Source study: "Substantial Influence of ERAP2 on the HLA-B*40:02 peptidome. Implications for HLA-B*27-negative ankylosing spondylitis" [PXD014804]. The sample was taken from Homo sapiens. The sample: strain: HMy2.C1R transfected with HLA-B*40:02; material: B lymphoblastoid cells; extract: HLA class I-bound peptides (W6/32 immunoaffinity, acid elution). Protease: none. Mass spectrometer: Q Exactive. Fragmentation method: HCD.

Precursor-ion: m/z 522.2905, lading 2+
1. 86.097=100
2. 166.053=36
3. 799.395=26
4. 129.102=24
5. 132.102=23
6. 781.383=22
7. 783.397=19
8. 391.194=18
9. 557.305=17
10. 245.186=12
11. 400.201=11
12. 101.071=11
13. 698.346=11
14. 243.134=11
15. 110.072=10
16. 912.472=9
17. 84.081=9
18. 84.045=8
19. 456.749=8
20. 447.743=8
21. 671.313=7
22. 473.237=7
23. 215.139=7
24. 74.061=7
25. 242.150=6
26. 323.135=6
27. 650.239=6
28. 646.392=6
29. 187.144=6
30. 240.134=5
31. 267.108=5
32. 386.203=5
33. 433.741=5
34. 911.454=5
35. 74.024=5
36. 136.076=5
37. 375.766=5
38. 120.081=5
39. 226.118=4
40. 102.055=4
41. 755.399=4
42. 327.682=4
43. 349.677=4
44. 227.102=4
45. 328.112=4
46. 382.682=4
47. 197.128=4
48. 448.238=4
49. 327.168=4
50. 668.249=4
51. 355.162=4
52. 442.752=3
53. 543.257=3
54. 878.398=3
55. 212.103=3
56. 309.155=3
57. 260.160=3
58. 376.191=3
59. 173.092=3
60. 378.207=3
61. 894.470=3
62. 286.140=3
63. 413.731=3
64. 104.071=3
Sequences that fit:
#1 KEQSPQTLL, 0.99
Bond coverage: 5 of 8; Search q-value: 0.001; Neutral mass: 1042.566 Da; Order taken from the database: K1-Q3, P5-Q6
Peak annotations:
1. 86.097=100 "immonium L/I"
2. 166.053=36 "unassigned"
3. 799.395=26 "b7+"
4. 129.102=24 "unassigned"
5. 132.102=23 "y1+"
6. 781.383=22 "b7-H2O+"
7. 783.397=19 "unassigned"
8. 391.194=18 "b7-H2O++"
9. 557.305=17 "unassigned"
10. 245.186=12 "y2+"
11. 400.201=11 "b7++"
12. 101.071=11 "immonium Q"
13. 698.346=11 "b6+"
14. 243.134=11 "unassigned"
15. 110.072=10 "unassigned"
16. 912.472=9 "b8+"
17. 84.081=9 "immonium K-NH3"
18. 84.045=8 "immonium E-H2O"
19. 456.749=8 "unassigned"
20. 447.743=8 "unassigned"
21. 671.313=7 "unassigned"
22. 473.237=7 "b4+"
23. 215.139=7 "internal TL"
24. 74.061=7 "immonium T"
25. 242.150=6 "unassigned"
26. 323.135=6 "unassigned"
27. 650.239=6 "unassigned"
28. 646.392=6 "unassigned"
29. 187.144=6 "internal TL-CO"
30. 240.134=5 "b2-H2O+"
31. 267.108=5 "unassigned"
32. 386.203=5 "b3+"
33. 433.741=5 "unassigned"
34. 911.454=5 "unassigned"
35. 74.024=5 "unassigned"
36. 136.076=5 "unassigned"
37. 375.766=5 "unassigned"
38. 120.081=5 "unassigned"
39. 226.118=4 "internal PQ"
40. 102.055=4 "immonium E"
41. 755.399=4 "unassigned"
42. 327.682=4 "unassigned"
43. 349.677=4 "b6++"
44. 227.102=4 "unassigned"
45. 328.112=4 "unassigned"
46. 382.682=4 "unassigned"
47. 197.128=4 "internal TL-H2O"
48. 448.238=4 "unassigned"
49. 327.168=4 "internal PQT"
50. 668.249=4 "unassigned"
51. 355.162=4 "unassigned"
52. 442.752=3 "unassigned"
53. 543.257=3 "unassigned"
54. 878.398=3 "unassigned"
55. 212.103=3 "unassigned"
56. 309.155=3 "internal PQT-H2O"
57. 260.160=3 "unassigned"
58. 376.191=3 "unassigned"
59. 173.092=3 "unassigned"
60. 378.207=3 "unassigned"
61. 894.470=3 "b8-H2O+"
62. 286.140=3 "unassigned"
63. 413.731=3 "unassigned"
64. 104.071=3 "unassigned"